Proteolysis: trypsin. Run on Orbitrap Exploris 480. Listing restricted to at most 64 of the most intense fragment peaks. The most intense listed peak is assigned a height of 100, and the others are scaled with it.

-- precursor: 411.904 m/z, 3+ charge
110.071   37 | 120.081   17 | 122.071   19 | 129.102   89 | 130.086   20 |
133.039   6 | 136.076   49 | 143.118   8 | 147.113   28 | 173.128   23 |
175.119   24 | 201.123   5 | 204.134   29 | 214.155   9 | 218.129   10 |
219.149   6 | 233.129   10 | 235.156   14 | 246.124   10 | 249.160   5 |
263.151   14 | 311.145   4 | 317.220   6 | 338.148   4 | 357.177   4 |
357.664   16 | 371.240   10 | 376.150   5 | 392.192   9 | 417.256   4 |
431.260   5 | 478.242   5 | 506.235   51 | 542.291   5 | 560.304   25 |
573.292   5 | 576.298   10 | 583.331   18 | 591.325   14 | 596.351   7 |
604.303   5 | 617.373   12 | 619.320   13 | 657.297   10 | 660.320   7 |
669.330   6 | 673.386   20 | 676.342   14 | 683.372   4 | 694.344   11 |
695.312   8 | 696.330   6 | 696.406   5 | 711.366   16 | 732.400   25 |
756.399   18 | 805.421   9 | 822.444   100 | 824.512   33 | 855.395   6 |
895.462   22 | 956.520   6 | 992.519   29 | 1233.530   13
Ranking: {"LKPYDTVNRK": "99%"}
Monoisotopic mass: 1232.6877 Da
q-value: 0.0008
Residues whose order the peaks leave open: L1-K2, T6-V7, N8-R9
Fragment ions: 147.113 = y1; 417.256 = y3; 617.373 = y5; 732.400 = y6; 895.462 = y7; 992.519 = y8; 129.102 = y1-H2O; 130.086 = y1-NH3; 136.076 = Y immonium